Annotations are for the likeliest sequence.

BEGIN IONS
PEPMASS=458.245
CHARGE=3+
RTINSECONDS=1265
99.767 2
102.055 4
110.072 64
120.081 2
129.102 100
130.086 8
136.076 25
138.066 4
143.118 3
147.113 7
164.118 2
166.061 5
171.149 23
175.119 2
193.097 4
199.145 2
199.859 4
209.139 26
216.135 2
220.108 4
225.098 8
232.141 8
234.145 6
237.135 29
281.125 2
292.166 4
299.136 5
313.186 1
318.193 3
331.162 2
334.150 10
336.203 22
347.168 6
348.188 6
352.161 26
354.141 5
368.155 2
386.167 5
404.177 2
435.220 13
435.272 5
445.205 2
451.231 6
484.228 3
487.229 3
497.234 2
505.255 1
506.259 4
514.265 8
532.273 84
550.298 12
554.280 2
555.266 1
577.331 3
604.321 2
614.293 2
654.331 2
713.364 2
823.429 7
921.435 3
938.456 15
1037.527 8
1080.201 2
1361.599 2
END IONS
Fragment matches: imm. H (110.072); y1-H2O (129.102); y1-NH3 (130.086); imm. Y (136.076); y1 (147.113); a2 (171.149); b2 (199.145); int(VH-CO) (209.139); y2-H2O (216.135); y2 (234.145); int(VH) (237.135); int(PSN-H2O) (281.125); int(YK) (292.166); int(PSN) (299.136); int(KPS) (313.186); b3-H2O (318.193); y3-NH3 (331.162); b3 (336.203); y3 (348.188); int(HVD) (352.161); int(PSNS) (386.167); y4 (435.220); b4 (435.272); int(VHVD) (451.231); int(VDYK) (506.259); y5-H2O (514.265); y5 (532.273); b5 (550.298); b6 (713.364); y7 (823.429); y8-NH3 (921.435); y8 (938.456); y9 (1037.527)
Match: VVHVDYKPSNSK (confident)
Modifications: none
Chemical formula: C61H97N17O19
Calculated monoisotopic mass: 1371.7147 Da
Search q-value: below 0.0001

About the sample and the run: The sample was sourced from Schistosoma mansoni. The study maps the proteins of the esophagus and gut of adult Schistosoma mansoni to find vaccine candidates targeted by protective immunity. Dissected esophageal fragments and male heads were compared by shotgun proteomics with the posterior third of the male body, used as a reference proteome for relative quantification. The sample: material: esophageal fragment; time: adult, 45 days after mouse infection. Proteolytic enzyme: trypsin.